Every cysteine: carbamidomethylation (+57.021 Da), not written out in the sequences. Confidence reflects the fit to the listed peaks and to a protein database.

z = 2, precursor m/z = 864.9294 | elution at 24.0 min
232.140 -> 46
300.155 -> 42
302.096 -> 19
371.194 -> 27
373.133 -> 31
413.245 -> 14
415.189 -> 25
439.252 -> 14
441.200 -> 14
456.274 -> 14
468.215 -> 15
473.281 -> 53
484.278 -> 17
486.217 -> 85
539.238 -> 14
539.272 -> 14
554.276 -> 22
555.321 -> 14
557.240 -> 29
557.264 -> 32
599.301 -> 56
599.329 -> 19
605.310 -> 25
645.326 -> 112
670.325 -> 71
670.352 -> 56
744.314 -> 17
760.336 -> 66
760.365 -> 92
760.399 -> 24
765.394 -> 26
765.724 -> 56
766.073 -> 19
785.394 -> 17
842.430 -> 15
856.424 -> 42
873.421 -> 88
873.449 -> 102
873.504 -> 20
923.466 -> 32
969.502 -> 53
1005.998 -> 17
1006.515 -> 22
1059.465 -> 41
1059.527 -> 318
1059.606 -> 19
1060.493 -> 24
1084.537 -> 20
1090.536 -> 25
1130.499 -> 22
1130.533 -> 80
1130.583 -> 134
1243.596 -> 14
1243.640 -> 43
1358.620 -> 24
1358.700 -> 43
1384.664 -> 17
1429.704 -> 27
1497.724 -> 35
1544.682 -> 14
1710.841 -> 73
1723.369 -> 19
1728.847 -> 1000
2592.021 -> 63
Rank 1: LADADLAWLDGDQLGR [99%]
Molecular formula: C75H117N21O26
Bond coverage: 11 of 15
Stretches of unproven order: L1-D3, G11-D12, G15-R16
Fragment assignments: y2 at 232.140; b3 at 300.155; internal-DAD at 302.096; b4 at 371.194; internal-ADAD at 373.133; internal-DADL at 415.189; b5-H2O at 468.215; y4 at 473.281; b5 at 486.217; y10-NH3 2+ at 557.264; b6 at 599.301; y6 at 645.326; b7 at 670.352; y7 at 760.365; b8 at 856.424; y8 at 873.449; b9 at 969.502; y9 at 1059.527; b10 at 1084.537; y10 at 1130.583; y11 at 1243.640; y12 at 1358.700; b13 at 1384.664; y13 at 1429.704; b14 at 1497.724; prec at 1728.847

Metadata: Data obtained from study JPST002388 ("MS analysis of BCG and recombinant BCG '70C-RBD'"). Recorded for this sample: organism: Mycobacterium bovis BCG; medium: Sauton medium; extract: SDS-PAGE gel band, in-gel trypsin digest. enzyme=trypsin. The experiment used TripleTOF 5600 as its mass spectrometer.